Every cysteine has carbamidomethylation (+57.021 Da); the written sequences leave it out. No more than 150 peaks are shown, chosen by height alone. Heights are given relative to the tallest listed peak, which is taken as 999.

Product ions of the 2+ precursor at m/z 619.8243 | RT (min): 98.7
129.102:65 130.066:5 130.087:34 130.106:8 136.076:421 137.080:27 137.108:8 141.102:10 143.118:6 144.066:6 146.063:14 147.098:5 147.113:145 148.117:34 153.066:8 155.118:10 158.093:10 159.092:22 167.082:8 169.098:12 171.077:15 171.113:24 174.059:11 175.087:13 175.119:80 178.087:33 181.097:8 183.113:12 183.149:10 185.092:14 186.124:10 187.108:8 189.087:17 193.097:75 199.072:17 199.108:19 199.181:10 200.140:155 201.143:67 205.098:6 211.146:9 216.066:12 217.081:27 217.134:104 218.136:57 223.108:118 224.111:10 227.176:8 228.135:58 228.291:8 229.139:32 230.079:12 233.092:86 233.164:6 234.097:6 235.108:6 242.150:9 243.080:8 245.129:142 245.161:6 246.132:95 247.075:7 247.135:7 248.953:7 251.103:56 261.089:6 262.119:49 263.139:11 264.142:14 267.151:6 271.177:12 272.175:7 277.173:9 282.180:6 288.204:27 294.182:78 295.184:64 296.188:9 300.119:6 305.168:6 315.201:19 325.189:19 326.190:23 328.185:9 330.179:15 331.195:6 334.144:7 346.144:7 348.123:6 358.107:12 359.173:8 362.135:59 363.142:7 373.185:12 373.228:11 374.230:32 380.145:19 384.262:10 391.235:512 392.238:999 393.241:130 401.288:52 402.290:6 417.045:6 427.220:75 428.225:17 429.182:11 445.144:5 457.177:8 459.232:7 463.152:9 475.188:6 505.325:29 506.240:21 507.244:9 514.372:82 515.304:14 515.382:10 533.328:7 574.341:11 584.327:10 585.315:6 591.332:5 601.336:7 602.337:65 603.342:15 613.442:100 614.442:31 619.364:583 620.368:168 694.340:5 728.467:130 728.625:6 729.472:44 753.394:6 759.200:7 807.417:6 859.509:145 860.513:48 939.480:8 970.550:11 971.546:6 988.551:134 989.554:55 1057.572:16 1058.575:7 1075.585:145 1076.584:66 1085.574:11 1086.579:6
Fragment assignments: 175.119 is y_1 +R; 288.204 is y_2 +L; 401.288 is y_3 +L; 514.372 is y_4 +I; 613.442 is y_5 +V; 728.467 is y_6 +D; 859.509 is y_7 +M; 988.551 is y_8 +E; 1075.585 is y_9 +S; 251.103 is b_2 +YS; 380.145 is b_3 +E; 158.093 is y_1-NH3; 271.177 is y_2-NH3; 384.262 is y_3-NH3; 970.550 is y_8-H2O; 1057.572 is y_9-H2O; 233.092 is b_2-H2O; 362.135 is b_3-H2O; 223.108 is a_2; 328.185 is int DVI; 346.144 is int MDV; 348.123 is int SEM; 463.152 is int SEMD; 475.188 is int EMDV; 136.076 is Imm-Y; 137.080 is Imm-Y isotope; 224.111 is a_2 isotope; 234.097 is b_2-H2O isotope; 402.290 is y_3 isotope; 614.442 is y_5 isotope; 729.472 is y_6 isotope; 860.513 is y_7 isotope; 971.546 is y_8-H2O isotope; 989.554 is y_8 isotope; 1058.575 is y_9-H2O isotope; 1076.584 is y_9 isotope
Suggested sequence: YSEMDVILLR, probability 99%
Molecular formula: C55H91N13O17S; Calculated mass: 1237.6377 Da; Backbone bonds with an ion: 9 of 9; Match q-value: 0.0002; Precursor neutral mass: 1237.634 Da

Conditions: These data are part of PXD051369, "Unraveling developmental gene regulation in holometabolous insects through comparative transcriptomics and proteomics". Sampled organism(s): Bombyx mori. Experimental condition: material: whole animal; time: egg, freshly laid (white); stage: egg. Proteins were digested with trypsin. Instrument and fragmentation method: Orbitrap Exploris 480, HCD.